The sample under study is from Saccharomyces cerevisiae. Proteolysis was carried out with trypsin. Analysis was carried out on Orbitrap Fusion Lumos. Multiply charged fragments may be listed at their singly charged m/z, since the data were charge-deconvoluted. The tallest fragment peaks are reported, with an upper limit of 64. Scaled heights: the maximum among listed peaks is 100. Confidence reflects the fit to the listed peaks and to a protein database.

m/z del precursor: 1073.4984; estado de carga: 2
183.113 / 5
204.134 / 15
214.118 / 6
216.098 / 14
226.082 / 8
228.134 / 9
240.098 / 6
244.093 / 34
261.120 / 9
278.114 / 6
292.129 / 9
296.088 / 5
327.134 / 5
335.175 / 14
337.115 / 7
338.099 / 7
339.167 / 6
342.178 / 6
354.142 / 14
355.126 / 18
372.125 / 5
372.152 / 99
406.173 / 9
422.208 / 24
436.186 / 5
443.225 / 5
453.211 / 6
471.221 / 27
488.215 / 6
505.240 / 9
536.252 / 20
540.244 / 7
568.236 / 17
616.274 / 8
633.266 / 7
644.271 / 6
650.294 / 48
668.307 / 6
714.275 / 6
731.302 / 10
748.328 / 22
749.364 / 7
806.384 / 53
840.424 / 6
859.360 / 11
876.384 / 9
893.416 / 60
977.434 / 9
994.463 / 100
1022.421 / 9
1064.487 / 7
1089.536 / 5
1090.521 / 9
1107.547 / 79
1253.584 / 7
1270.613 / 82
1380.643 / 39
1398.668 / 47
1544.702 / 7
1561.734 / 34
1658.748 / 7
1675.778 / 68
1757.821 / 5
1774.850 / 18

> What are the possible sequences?
NEQVNYQYLTSGVNNSMGK [0.99]

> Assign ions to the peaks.
204.134: y2; 214.118: VN internal; 216.098: a2; 226.082: b2-H2O; 228.134: QV internal; 244.093: b2; 278.114: NY internal; 292.129: YQ internal; 335.175: y3; 342.178: QVN internal; 354.142: b3-H2O; 355.126: b3-NH3; 372.152: b3; 406.173: NYQ internal; 422.208: y4; 443.225: a4; 453.211: b4-H2O; 471.221: b4; 505.240: QVNY internal; 536.252: y5; 568.236: b5-NH3; 633.266: y6-NH3; 650.294: y6; 731.302: b6-NH3; 748.328: b6; 749.364: y7; 806.384: y8; 859.360: b7-NH3; 876.384: b7; 893.416: y9; 977.434: y10-NH3; 994.463: y10; 1022.421: b8-NH3; 1064.487: p-H2O++; 1089.536: y11-H2O; 1090.521: y11-NH3; 1107.547: y11; 1253.584: b10; 1270.613: y12; 1398.668: y13; 1544.702: y14-NH3; 1561.734: y14; 1658.748: y15-NH3; 1675.778: y15; 1757.821: y16-NH3; 1774.850: y16

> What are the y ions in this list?
y2, y3, y4, y5, y6, y7, y8, y9, y10, y11, y12, y13, y14, y15 and y16.

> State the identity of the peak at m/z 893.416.
The ion observed at m/z 893.416 is y9. It represents the last 9 residues (SGVNNSMGK), charge 1+.

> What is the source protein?
NET1-associated nuclear protein 1 (NAN1, Q02931), residues 465 to 483.